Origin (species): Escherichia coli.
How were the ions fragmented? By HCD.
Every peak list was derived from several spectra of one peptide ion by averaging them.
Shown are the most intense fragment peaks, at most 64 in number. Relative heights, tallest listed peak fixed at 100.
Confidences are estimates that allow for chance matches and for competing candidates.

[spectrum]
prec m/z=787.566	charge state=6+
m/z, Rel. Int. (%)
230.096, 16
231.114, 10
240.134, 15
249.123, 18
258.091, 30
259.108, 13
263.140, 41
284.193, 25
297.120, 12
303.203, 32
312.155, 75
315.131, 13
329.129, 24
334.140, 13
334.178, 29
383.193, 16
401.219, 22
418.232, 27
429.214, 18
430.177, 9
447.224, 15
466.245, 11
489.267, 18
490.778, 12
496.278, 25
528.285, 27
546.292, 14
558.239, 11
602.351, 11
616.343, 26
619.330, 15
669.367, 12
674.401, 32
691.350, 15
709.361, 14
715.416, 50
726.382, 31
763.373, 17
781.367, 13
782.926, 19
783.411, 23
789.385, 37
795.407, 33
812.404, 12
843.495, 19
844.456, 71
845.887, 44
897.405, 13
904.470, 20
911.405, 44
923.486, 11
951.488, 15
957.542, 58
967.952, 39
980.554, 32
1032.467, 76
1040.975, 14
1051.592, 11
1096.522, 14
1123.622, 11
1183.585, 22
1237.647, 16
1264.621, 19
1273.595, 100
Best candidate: EFGLVYLEGQQPWSLPVDIALPC[+57.0215]ATQNELDVDAAHQLIAN[+0.9840]GVK, 90%
Modified residues: carbamidomethylation on C23 and deamidation on N40
Molecular formula: C212H327N53O67S
Theoretical neutral mass: 4719.3531 Da
Matched intensity: 39%
Cleavages seen: 17 of 42
Ions assigned: a2 at 249.12, b2-H2O at 259.11, EGQ-H2O internal at 297.12, y3 at 303.20, PVD internal at 312.16, EGQ internal at 315.13, PC[+57.0215]A internal at 329.13, b3 at 334.14, y4 at 418.23, b4-H2O at 429.21, PC[+57.0215]AT internal at 430.18, b4 at 447.22, y5 at 489.27, y9^2 at 490.78, PVDIA internal at 496.28, b5-H2O at 528.29, b5 at 546.29, PC[+57.0215]ATQ internal at 558.24, y6 at 602.35, y12^2 at 619.33, b6-H2O at 691.35, b6 at 709.36, y14^2 at 726.38, y15^2 at 782.93, y8 at 843.50, y17^2 at 904.47, a8 at 923.49, b8 at 951.49, y9 at 980.55, y10 at 1051.59, y12 at 1237.65, b11 at 1264.62